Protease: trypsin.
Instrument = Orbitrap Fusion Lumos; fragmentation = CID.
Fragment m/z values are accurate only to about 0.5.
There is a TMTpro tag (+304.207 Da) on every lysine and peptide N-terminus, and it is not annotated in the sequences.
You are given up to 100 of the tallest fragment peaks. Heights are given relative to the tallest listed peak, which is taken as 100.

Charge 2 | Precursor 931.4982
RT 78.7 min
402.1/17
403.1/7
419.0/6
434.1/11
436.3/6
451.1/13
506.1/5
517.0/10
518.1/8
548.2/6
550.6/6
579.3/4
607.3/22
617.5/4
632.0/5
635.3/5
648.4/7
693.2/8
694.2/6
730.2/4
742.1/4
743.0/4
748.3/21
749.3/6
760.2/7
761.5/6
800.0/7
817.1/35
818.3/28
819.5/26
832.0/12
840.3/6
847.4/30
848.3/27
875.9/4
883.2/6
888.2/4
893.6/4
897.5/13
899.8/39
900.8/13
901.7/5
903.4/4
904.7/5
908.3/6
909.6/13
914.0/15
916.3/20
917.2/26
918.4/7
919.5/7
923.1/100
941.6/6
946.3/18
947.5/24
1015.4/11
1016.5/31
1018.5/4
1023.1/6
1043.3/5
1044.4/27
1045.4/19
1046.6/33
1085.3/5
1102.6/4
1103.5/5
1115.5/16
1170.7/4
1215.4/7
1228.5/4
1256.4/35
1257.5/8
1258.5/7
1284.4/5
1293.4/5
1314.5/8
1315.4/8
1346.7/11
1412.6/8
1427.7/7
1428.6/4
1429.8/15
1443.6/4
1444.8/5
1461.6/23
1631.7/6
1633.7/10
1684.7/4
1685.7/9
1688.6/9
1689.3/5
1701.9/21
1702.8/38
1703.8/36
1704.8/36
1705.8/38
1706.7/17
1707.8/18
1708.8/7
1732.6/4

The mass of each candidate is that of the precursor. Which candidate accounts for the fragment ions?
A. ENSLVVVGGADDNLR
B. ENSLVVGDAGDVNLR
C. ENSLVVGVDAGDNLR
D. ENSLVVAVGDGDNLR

A, ENSLVVVGGADDNLR. Per candidate, the matched b and y ions number 17 for A, 11 for B, 14 for C and 12 for D.

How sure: 99%
Explained peaks: 402.1 y3+ | 434.1 b1+ | 517.0 y4+ | 548.2 b2+ | 632.0 y5+ | 635.3 b3+ | 730.2 b4-H2O+ | 742.1 y7-H2O+ | 748.3 b4+ | 749.3 b4+ isotope | 760.2 y7+ | 817.1 y8+ | 847.4 b5+ | 916.3 y9+ | 946.3 b6+ | 1015.4 y10+ | 1102.6 b8+ | 1314.5 y13+ | 1443.6 b12-NH3+